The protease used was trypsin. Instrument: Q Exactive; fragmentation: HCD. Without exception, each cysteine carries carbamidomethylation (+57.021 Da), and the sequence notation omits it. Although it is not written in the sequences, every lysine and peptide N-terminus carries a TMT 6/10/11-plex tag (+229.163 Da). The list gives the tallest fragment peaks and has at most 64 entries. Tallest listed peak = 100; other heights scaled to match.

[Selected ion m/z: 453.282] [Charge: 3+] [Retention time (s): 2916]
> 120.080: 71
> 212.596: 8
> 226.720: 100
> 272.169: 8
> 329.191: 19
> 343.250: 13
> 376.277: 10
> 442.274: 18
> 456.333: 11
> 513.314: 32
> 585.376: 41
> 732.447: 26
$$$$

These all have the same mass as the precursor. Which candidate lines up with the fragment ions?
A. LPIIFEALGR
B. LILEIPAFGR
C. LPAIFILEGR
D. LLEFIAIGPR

Best fit: D
Match counts for b and y ions: 1 for A, 2 for B, 1 for C and 8 for D.

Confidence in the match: firm, 99%
Peak labels: Imm-F = 120.080, y2 = 272.169, y3 = 329.191, b1 = 343.250, y4 = 442.274, b2 = 456.333, y5 = 513.314, b3 = 585.376, b4 = 732.447